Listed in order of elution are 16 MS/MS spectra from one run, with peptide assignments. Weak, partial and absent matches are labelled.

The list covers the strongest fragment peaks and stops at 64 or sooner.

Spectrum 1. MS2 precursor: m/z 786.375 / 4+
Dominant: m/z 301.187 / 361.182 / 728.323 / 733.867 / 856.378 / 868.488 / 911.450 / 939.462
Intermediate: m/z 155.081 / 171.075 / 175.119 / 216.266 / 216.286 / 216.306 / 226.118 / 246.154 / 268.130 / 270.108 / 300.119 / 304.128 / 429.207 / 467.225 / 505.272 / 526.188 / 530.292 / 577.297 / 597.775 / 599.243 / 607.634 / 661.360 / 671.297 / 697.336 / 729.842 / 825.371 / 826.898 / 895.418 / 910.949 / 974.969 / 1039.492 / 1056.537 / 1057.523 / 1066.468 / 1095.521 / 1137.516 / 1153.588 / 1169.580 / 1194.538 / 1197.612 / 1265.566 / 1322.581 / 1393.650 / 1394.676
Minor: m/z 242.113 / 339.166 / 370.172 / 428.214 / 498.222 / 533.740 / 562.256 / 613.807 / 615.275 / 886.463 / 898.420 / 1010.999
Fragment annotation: nothing assigned
Interpretation: no confident match

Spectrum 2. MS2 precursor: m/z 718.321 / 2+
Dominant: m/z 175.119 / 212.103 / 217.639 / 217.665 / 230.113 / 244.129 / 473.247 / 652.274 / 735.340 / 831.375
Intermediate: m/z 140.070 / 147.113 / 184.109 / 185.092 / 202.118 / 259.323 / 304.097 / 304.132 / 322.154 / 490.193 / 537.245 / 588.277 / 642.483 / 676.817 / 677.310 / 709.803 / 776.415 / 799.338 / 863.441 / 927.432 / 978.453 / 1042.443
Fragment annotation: 175.12 (y1), 322.15 (y2), 537.25 (y4), 652.27 (y5), 799.34 (y6), 927.43 (y7), 230.11 (b2), 473.25 (y4-CH4SO), 588.28 (y5-CH4SO), 735.34 (y6-CH4SO), 863.44 (y7-CH4SO), 212.10 (b2-H2O), 490.19 (b4-H2O), 202.12 (a2)
Interpretation: QTYDKFDTNM[Oxidation]R selected as M+1 (0.99)
Monoisotopic mass: 1433.6245 Da

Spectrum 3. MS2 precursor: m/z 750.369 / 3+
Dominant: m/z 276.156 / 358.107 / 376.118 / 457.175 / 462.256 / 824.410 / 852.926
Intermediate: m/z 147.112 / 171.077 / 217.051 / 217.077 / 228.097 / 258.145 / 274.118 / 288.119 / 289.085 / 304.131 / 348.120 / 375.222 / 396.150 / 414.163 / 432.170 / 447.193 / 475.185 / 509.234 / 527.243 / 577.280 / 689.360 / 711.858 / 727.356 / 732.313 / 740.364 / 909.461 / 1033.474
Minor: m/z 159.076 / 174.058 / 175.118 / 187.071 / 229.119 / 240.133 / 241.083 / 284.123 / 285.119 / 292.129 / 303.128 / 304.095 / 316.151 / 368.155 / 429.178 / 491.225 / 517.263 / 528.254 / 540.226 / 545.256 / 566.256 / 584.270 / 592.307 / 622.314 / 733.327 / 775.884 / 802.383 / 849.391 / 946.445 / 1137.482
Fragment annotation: 175.12 (y1), 711.86 (y14++), 740.36 (y15++), 775.88 (y16++), 824.41 (y17++), 852.93 (y18++), 303.13 (b4), 432.17 (b5), 545.26 (b6), 528.25 (y5-H2O), 228.10 (b3-H2O), 285.12 (b4-H2O), 414.16 (b5-H2O), 527.24 (b6-H2O), 584.27 (b7-H2O), 517.26 (a6), 284.12 (int. P[Oxidation]GP[Oxidation]), 288.12 (int. TGE)
Interpretation: GSTGEIGPAGPP[Oxidation]GP[Oxidation]P[Oxidation]GLRGNP[Oxidation]GSR (0.30); else GSTGEIGPAGP[Oxidation]P[Oxidation]GPP[Oxidation]GLRGNP[Oxidation]GSR (0.05)

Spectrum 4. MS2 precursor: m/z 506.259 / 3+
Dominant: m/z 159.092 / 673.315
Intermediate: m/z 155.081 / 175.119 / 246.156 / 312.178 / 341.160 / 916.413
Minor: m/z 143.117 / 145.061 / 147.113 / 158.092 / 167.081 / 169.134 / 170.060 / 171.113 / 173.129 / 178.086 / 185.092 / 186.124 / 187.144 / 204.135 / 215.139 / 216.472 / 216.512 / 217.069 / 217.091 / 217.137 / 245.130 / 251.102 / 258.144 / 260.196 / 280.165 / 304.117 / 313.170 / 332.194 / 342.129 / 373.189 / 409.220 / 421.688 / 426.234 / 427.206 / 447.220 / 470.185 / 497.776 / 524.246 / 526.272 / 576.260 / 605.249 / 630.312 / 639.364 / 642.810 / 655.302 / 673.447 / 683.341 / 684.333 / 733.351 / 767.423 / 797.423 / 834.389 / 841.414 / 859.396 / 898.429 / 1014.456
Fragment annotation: 175.12 (y1), 246.16 (y2), 605.25 (y5), 733.35 (y6), 834.39 (y7), 630.31 (y11++), 145.06 (b2), 258.14 (b3), 158.09 (y1-NH3)
Interpretation: SGLPSLQTKDEDAR (0.80)

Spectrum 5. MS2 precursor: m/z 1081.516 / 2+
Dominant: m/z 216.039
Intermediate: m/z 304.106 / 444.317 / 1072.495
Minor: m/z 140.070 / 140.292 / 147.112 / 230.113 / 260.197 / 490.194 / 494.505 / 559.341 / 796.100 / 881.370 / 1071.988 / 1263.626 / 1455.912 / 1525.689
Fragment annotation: 147.11 (y1), 260.20 (y2), 444.32 (y4), 559.34 (y5), 1263.63 (y11), 230.11 (b2), 490.19 (b4-H2O), 881.37 (b7-NH3), 1072.50 (precursor-NH3++)
Interpretation: QTYDKFDTNMRSDDALLK selected as M+1 (0.90)
Monoisotopic mass: 2160.0157 Da

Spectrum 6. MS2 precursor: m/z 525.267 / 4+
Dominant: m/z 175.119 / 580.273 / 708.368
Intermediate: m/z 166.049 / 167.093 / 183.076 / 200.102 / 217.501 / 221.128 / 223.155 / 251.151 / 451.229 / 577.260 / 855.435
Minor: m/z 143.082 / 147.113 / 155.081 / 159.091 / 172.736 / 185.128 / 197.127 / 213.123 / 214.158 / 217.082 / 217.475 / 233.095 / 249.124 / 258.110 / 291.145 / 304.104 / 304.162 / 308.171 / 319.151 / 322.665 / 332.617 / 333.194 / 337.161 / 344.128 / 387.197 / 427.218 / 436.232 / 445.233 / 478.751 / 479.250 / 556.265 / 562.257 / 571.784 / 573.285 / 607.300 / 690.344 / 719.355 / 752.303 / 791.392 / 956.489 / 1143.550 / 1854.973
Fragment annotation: 175.12 (y1), 304.16 (y2), 451.23 (y3), 580.27 (y4), 708.37 (y5), 855.44 (y6), 607.30 (y10++), 200.10 (b2), 337.16 (b3), 322.67 (b5++), 956.49 (b8), 478.75 (b8++), 571.78 (b10++), 562.26 (y4-H2O), 690.34 (y5-H2O), 719.36 (y12-NH3++), 183.08 (b2-NH3), 319.15 (b3-H2O), 143.08 (int. AA), 185.13 (int. LA), 217.08 (int. DT), 221.13 (int. TF-CO), 223.16 (int. HL-CO), 249.12 (int. TF), 251.15 (int. HL), 258.11 (int. AAD), 308.17 (int. LH[Carbamidomethyl]), 436.23 (int. LH[Carbamidomethyl]Q), 573.29 (int. QHLH[Carbamidomethyl])
Interpretation: AQHLH[Carbamidomethyl]QLAADTFKEFER (0.70)

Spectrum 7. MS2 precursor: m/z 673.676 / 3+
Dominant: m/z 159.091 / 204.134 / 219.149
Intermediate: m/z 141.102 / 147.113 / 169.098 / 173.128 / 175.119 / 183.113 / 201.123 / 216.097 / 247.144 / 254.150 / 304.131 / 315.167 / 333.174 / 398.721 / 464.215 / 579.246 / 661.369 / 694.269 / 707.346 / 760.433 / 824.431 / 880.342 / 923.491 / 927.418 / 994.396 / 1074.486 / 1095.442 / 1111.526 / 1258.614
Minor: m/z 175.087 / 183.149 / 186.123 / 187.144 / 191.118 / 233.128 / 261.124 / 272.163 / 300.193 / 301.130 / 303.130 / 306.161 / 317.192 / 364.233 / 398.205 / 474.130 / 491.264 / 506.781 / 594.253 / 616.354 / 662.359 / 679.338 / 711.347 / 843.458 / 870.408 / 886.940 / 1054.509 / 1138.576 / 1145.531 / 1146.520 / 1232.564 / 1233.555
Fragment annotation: 204.13 (y1), 333.17 (y2), 1054.51 (y8), 1111.53 (y9), 1258.61 (y10), 679.34 (y11++), 886.94 (y15++), 247.14 (b2), 662.36 (b6), 186.12 (y1-H2O), 315.17 (y2-H2O), 219.15 (a2), 303.13 (int. TNS)
Interpretation: VFTNSLVFGTSDRVYEK[Carbamidomethyl] (0.35)

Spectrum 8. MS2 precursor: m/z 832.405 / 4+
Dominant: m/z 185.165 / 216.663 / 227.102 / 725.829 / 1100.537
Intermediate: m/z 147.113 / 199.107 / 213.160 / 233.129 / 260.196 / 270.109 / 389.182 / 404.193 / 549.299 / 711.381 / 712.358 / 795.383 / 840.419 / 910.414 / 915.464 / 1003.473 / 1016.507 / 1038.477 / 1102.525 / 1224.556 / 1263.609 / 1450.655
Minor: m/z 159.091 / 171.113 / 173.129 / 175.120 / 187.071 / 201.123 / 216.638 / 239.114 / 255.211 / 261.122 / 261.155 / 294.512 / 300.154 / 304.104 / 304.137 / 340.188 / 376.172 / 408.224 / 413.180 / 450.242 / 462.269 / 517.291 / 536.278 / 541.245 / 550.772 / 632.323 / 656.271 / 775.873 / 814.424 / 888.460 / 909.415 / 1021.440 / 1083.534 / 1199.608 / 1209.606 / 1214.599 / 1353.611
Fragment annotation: 175.12 (y1), 462.27 (y4), 549.30 (y5), 712.36 (y6), 840.42 (y7), 1003.47 (y8), 1100.54 (y9), 550.77 (y9++), 1263.61 (y10), 239.11 (b2), 376.17 (b3), 909.42 (b8), 1209.61 (b11), 775.87 (b14++), 300.15 (int. IGE), 340.19 (int. PEI), 389.18 (int. PYQ)
Interpretation: THHGFLTDATKN[Deamidated]PEIIGETYPYQYSSSIR (0.65); else THHGFLTDATKNPEIIGETYPYQYSSSIR selected as M+1 (0.25)
Organism: Bos taurus

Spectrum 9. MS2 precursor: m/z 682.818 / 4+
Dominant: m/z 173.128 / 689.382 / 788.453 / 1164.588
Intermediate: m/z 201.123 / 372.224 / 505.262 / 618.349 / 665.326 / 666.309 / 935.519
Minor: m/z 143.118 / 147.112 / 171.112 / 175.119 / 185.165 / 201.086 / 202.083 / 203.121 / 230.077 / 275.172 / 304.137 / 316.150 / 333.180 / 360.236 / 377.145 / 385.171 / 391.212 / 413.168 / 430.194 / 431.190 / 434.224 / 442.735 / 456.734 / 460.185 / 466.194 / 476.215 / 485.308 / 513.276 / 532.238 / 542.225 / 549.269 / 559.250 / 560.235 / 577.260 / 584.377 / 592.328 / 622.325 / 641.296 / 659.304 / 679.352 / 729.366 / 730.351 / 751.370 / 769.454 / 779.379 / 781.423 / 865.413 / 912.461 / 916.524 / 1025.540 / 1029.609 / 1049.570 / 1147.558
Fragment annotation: 175.12 (y1), 360.24 (y2), 622.33 (y4), 751.37 (y5), 865.41 (y6), 430.19 (y9+++), 171.11 (b2), 143.12 (a2)
Interpretation: AVMVSHYIHDLSSEM[Oxidation]FNEFDK[Carbamidomethyl]R (0.25); else AVM[Oxidation]VSHYIHDLSSEMFNEFDK[Carbamidomethyl]R (0.15)

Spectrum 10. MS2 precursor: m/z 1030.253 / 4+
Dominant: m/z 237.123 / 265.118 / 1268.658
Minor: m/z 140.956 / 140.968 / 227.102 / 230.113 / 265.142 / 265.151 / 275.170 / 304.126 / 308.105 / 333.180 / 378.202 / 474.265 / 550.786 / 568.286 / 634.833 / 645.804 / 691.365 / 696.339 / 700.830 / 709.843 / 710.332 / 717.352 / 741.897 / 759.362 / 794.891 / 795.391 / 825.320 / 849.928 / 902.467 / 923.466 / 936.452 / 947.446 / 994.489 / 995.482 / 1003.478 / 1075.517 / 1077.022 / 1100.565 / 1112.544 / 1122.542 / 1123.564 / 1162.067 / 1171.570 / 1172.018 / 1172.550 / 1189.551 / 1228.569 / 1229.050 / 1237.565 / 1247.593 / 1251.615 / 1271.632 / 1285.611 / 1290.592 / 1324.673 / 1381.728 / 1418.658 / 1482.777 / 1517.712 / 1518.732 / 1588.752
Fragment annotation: 275.17 (y2), 474.27 (y4), 717.35 (y6), 902.47 (y8), 1100.57 (y10), 550.79 (y10++), 1268.66 (y12), 634.83 (y12++), 1381.73 (y13), 691.37 (y13++), 1482.78 (y14), 741.90 (y14++), 849.93 (y16++), 923.47 (y17++), 1003.48 (y18++), 1077.02 (y19++), 1112.54 (y20++), 1162.07 (y21++), 1247.59 (y33+++), 265.12 (b2), 378.20 (b3), 1324.67 (b11), 1172.55 (b31+++), 1251.62 (y12-NH3), 994.49 (y18-H2O++), 237.12 (a2), 230.11 (int. TQ), 308.11 (int. FC[Carbamidomethyl])
Interpretation: TYIP[Oxidation]EGQRYSIQNTQVAFC[Carbamidomethyl]FSETIPAPTGKNEAQQK (0.60)

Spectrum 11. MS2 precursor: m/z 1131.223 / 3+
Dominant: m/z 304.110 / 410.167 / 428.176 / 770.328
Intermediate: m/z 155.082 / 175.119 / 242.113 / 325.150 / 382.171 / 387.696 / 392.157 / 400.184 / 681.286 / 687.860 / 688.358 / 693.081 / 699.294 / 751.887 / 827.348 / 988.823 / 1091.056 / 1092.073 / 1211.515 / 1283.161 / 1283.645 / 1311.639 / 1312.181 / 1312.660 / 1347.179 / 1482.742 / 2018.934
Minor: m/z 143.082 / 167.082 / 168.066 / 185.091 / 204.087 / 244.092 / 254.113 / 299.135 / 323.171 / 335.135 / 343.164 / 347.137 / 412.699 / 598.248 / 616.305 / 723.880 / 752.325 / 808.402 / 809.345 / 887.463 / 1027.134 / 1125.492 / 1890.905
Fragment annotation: 175.12 (y1), 387.70 (y7++), 887.46 (y8), 687.86 (y13++), 751.89 (y15++), 1283.16 (y26++), 1347.18 (y28++), 1482.74 (y31++), 155.08 (b2), 242.11 (b3), 299.14 (b4), 428.18 (b5), 598.25 (b7), 699.29 (b8), 770.33 (b9), 827.35 (b10), 1211.52 (b14), 410.17 (b5-H2O), 681.29 (b8-H2O), 752.33 (b9-H2O), 809.35 (b10-H2O), 400.18 (a5), 167.08 (int. PS-H2O), 185.09 (int. PS), 688.36 (y13++ iso1)
Interpretation: GPSGEP[Oxidation]GTAGP[Oxidation]P[Oxidation]GTP[Oxidation]GPQGLLGAP[Oxidation]GFLGLP[Oxidation]GSRGER (0.35)

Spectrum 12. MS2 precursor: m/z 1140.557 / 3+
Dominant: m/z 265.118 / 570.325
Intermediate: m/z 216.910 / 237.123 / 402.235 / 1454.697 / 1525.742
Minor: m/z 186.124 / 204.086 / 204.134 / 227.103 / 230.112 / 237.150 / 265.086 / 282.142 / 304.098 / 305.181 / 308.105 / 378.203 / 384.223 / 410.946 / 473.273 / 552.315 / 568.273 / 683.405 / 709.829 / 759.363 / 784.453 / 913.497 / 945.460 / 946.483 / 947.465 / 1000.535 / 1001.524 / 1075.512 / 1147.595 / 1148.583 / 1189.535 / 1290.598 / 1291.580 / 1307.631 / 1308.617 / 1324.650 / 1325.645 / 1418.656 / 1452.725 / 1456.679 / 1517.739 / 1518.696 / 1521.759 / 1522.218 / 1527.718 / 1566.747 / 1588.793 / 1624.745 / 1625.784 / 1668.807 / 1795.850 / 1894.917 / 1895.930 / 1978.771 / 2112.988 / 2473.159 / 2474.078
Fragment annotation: 204.13 (y2), 305.18 (y3), 402.24 (y4), 473.27 (y5), 570.33 (y6), 683.41 (y7), 784.45 (y8), 913.50 (y9), 1000.54 (y10), 1147.60 (y11), 1307.63 (y12), 1454.70 (y13), 1525.74 (y14), 1148.58 (y21++), 1521.76 (y27++), 265.12 (b2), 378.20 (b3), 1324.65 (b11), 1452.73 (b12), 1566.75 (b13), 1795.85 (b15), 1894.92 (b16), 186.12 (y2-H2O), 384.22 (y4-H2O), 552.32 (y6-H2O), 1290.60 (y12-NH3), 1456.68 (y26-NH3++), 237.12 (a2), 230.11 (int. TQ), 308.11 (int. FC[Carbamidomethyl]), 1325.65 (b11 iso1), 1895.93 (b16 iso1)
Interpretation: TYIP[Oxidation]EGQRYSIQNTQVAFC[Carbamidomethyl]FSETIPAPTGK (0.65)

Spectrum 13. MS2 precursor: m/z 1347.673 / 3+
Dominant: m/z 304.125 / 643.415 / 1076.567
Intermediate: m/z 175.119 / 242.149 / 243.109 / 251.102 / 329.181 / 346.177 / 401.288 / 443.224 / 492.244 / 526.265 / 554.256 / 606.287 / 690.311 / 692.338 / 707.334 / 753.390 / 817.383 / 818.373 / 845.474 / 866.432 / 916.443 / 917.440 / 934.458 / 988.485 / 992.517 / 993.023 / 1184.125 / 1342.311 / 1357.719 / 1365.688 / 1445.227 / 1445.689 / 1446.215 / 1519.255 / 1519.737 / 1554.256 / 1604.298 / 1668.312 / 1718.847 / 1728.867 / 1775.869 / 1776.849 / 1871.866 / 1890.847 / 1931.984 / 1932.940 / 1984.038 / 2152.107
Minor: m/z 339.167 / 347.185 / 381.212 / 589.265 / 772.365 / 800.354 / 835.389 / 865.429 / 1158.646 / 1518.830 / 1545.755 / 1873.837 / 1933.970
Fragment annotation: 175.12 (y1), 401.29 (y3), 643.42 (y5), 845.47 (y7), 1158.65 (y9), 1357.72 (y11), 1984.04 (y17), 992.52 (y17++), 2152.11 (y19), 1076.57 (y19++), 1445.23 (y25++), 1554.26 (y27++), 251.10 (b2), 492.24 (b4), 606.29 (b5), 707.33 (b6), 835.39 (b7), 934.46 (b8), 1933.97 (b34++), 1545.76 (y27-NH3++), 346.18 (b3-H2O), 589.27 (b5-NH3), 690.31 (b6-NH3), 817.38 (b7-H2O), 818.37 (b7-NH3), 916.44 (b8-H2O), 917.44 (b8-NH3), 988.49 (b9-NH3), 1871.87 (b16-H2O), 242.15 (int. IQ), 243.11 (int. QN), 329.18 (int. SIQ), 443.22 (int. SIQN), 993.02 (y17++ iso1)
Interpretation: YSIQNTQVAFC[Carbamidomethyl]FSETIPAPTGKNEAQQK[Carbamidomethyl]SDLELLR (0.40)

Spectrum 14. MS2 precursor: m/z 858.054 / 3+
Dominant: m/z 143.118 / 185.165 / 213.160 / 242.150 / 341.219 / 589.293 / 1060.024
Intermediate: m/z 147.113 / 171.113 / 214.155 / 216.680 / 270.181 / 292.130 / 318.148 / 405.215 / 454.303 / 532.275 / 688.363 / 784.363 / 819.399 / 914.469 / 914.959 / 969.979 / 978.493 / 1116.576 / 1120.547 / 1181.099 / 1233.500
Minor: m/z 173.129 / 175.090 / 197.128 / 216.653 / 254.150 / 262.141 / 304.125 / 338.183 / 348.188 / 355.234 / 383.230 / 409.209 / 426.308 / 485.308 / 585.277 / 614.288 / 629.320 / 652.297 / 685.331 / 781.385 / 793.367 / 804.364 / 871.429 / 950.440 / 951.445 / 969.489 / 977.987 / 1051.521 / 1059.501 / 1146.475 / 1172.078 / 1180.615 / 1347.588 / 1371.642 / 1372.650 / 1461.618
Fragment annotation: 147.11 (y1), 262.14 (y2), 409.21 (y3), 652.30 (y5), 1146.48 (y9), 1233.50 (y10), 1461.62 (y12), 171.11 (b2), 318.15 (b3), 804.36 (b7), 254.15 (b3-CH4SO), 143.12 (a2)
Interpretation: AVM[Oxidation]VSHYIH[Carbamidomethyl]DLSSEMFNEFDK (0.50); else AVM[Oxidation]VSHYIHDLSSEM[Carbamidomethyl]FNEFDK (0.10); else AVM[Oxidation]VSH[Carbamidomethyl]YIHDLSSEMFNEFDK (0.05)

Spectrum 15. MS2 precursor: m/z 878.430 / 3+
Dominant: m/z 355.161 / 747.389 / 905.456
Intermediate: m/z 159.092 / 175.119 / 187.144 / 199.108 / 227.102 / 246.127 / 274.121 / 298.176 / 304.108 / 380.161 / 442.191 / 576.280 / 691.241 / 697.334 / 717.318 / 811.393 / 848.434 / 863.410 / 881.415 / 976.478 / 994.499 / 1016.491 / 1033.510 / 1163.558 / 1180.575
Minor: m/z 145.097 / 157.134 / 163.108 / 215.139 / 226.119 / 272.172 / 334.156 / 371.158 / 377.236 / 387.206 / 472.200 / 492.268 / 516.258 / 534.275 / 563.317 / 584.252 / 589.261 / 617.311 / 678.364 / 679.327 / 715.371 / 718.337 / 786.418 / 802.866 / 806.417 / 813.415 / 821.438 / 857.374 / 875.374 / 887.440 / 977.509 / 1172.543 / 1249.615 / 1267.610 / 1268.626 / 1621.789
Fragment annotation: nothing assigned
Interpretation: no peptide assigned

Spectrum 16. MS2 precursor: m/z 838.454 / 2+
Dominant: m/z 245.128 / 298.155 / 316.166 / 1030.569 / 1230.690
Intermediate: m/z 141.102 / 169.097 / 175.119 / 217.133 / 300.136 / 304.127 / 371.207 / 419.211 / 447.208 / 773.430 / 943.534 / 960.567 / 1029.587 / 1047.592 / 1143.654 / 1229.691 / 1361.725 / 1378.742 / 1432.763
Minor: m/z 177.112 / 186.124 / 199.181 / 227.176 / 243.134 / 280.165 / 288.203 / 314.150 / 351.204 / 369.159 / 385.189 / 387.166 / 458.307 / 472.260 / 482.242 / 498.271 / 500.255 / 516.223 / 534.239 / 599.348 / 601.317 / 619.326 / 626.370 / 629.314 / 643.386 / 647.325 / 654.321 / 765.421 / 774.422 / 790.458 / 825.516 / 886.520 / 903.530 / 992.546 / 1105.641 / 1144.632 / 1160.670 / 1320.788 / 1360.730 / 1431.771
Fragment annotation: 175.12 (y1), 288.20 (y2), 458.31 (y4), 643.39 (y6), 790.46 (y7), 903.53 (y8), 960.57 (y9), 1047.59 (y10), 1160.67 (y11), 1229.69 (y12), 1360.73 (y13), 1431.77 (y14), 245.13 (b2), 316.17 (b3), 447.21 (b4), 516.22 (b5), 629.31 (b6), 626.37 (y6-NH3), 773.43 (y7-NH3), 886.52 (y8-NH3), 943.53 (y9-NH3), 1029.59 (y10-H2O), 1030.57 (y10-NH3), 1143.65 (y11-NH3), 298.16 (b3-H2O), 217.13 (a2), 419.21 (a4), 601.32 (a6), 141.10 (int. PA-CO), 169.10 (int. PA), 300.14 (int. PAM), 314.15 (int. MS[Dehydrated]L), 369.16 (int. PAMS[Dehydrated]), 385.19 (int. AMS[Dehydrated]L), 482.24 (int. PAMS[Dehydrated]L)
Interpretation: FPAMS[Dehydrated]LSGLFANAVLR (0.60); else FPAMSLS[Dehydrated]GLFANAVLR (0.30)

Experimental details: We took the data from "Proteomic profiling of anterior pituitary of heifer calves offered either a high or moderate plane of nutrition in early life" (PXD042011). Species: Bos taurus. Peptides were generated by digestion with trypsin. The peptide ions were fragmented by HCD; the mass spectrometer was Q Exactive HF.